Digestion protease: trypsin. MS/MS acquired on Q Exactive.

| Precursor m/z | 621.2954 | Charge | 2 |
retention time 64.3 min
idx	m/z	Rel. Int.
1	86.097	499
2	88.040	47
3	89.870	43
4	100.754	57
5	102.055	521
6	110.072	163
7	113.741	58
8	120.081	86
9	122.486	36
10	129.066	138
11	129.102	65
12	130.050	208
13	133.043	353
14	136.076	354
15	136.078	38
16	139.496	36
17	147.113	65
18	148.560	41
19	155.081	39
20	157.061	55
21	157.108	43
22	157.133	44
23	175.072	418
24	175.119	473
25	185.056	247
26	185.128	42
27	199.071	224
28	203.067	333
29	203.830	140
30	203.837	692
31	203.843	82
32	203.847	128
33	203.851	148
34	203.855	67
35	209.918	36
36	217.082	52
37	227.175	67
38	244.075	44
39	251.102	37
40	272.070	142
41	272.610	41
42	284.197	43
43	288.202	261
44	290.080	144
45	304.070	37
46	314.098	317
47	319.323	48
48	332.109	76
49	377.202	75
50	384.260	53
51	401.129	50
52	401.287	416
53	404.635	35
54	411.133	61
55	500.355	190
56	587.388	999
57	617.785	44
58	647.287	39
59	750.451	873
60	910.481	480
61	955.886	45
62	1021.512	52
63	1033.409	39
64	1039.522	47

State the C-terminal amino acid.
Arginine (R)

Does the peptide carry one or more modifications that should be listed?
Yes, modified as follows: carbamidomethylation on C4.

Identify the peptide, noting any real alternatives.
DSEC[+57.0215]YSVLLR
Chance of being right: 0.99
Also possible: none in contention

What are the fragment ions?
y1: 175.119
y2: 288.202
y3: 401.287
y4: 500.355
y5: 587.388
y6: 750.451
y7: 910.481
y8: 1039.522
b2: 203.067
b3: 332.109
y1-H2O: 157.108
y3-NH3: 384.260
y8-H2O: 1021.512
b2-H2O: 185.056
b3-H2O: 314.098
a1: 88.040
a2: 175.072
internal-SE-H2O: 199.071
internal-SE: 217.082
internal-LL: 227.175
internal-YS: 251.102
internal-EC[+57.0215]-H2O: 272.070
internal-EC[+57.0215]: 290.080
internal-C[+57.0215]YS: 411.133
imm L/I: 86.097
imm E: 102.055
imm C(cam): 133.043
imm Y: 136.076

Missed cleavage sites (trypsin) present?
Zero.